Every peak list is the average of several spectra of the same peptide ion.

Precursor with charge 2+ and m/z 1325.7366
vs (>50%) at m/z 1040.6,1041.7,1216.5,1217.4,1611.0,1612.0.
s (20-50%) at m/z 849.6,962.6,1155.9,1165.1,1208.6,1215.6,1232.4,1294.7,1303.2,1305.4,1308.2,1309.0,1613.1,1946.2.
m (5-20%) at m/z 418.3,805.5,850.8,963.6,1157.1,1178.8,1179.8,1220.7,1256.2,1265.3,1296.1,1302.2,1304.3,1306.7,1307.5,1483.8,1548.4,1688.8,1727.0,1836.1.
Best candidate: (+304.21)-ITVSGYDK(+304.21)SEIGQFAATVR
Match confidence: 90%
Mods: an iTRAQ 8-plex tag on the N-terminus and an iTRAQ 8-plex tag on K8
Molecular formula: C104[13C]14H192N30[15N]2O36
Calculated monoisotopic mass: 2649.4587 Da
Explained intensity: 44%
Bond coverage: 6 of 18
Protein match: Large ribosomal subunit protein uL6c (RPL6, O23049)
Labelled peaks: b1+ = 418.3; y8+ = 849.6; y8+ isotope = 850.8; y9+ = 962.6; y9+ isotope = 963.6; b7+ = 1040.6; b7+ isotope = 1041.7; y11+ = 1178.8; y11+ isotope = 1179.8; y12+ = 1611.0; y12+ isotope = 1612.0; y15+ = 1946.2

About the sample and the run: Sample from Arabidopsis thaliana. Fragment ions were generated by CID. Fragment m/z values are accurate only to about 0.5.